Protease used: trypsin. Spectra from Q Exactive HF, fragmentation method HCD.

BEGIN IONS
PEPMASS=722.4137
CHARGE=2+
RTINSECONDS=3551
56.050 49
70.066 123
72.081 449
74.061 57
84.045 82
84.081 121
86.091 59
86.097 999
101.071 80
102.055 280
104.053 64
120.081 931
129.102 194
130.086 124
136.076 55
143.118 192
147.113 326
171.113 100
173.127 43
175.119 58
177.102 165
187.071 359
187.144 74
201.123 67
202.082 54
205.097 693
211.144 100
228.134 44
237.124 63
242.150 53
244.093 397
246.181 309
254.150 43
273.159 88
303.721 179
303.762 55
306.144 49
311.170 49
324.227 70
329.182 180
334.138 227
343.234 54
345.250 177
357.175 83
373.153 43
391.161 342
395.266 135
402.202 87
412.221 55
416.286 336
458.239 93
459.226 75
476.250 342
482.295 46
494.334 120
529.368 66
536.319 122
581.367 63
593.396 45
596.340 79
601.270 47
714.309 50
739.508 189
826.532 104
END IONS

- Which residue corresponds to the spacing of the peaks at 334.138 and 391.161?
  It works out to 57.023, which fits glycine (G) (residue mass 57.021).

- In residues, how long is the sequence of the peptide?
  Residue count: 14.

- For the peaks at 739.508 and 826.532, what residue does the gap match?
  For a gap of 87.024, the match is serine (S), with residue mass 87.032.

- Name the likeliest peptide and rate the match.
  * FGEGINSPLIAVVK 0.99

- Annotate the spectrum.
  70.066 [immonium P], 72.081 [immonium V], 84.045 [immonium E-H2O], 84.081 [immonium K-NH3], 86.097 [immonium L/I], 102.055 [immonium E], 120.081 [immonium F], 129.102 [y1-H2O], 130.086 [y1-NH3], 143.118 [internal-GI-CO], 147.113 [y1], 171.113 [internal-GI], 177.102 [a2], 187.071 [internal-GE], 202.082 [internal-NS], 205.097 [b2], 211.144 [internal-PL], 228.134 [internal-IN], 244.093 [internal-GEG], 246.181 [y2], 306.144 [a3], 324.227 [internal-PLI], 334.138 [b3], 345.250 [y3], 357.175 [internal-GEGI], 373.153 [b4-H2O], 391.161 [b4], 395.266 [internal-PLIA], 412.221 [internal-INSP], 416.286 [y4], 494.334 [internal-PLIAV], 529.368 [y5], 739.508 [y7], 826.532 [y8]